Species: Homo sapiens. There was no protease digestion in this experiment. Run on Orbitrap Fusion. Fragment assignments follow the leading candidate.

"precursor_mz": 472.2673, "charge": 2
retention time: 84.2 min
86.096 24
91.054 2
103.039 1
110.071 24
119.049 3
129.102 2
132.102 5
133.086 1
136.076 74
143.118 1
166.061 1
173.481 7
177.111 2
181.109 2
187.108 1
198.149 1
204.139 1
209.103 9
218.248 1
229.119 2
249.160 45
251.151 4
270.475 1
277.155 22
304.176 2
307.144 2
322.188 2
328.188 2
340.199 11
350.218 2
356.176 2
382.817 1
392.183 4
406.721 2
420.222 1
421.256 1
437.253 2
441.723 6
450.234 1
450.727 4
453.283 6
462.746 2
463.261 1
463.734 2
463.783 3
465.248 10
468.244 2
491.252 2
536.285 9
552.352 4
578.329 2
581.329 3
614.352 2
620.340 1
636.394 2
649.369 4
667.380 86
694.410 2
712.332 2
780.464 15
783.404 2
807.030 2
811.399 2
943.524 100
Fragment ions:
- 86.10: Imm-L/I
- 110.07: Imm-H
- 132.10: y_1
- 136.08: Imm-Y
- 181.11: internal-HA-28
- 209.10: internal-HA
- 229.12: internal-LD
- 249.16: a_2
- 251.15: internal-LH
- 277.16: b_2
- 322.19: y_3-18
- 328.19: internal-LDV
- 340.20: y_3
- 350.22: internal-VLH
- 392.18: b_3
- 406.72: b_7^2+
- 421.26: internal-VLHA
- 453.28: y_4
- 463.26: precursor-18^2+
- 465.25: internal-DVLH
- 491.25: b_4
- 552.35: y_5
- 649.37: y_6-18
- 667.38: y_6
- 780.46: y_7
- 943.52: precursor
Interpretation: YLDVLHAL
Match confidence: high
Also possible: nothing close
Modifications: none
Chemical formula: C45H70N10O12
Theoretical neutral mass: 942.5175 Da
Precursor mass error: +2.7 ppm
Intensity explained: 84%
Bonds covered: 6 of 7
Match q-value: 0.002
Species: Homo sapiens
Observed mass: 942.520 Da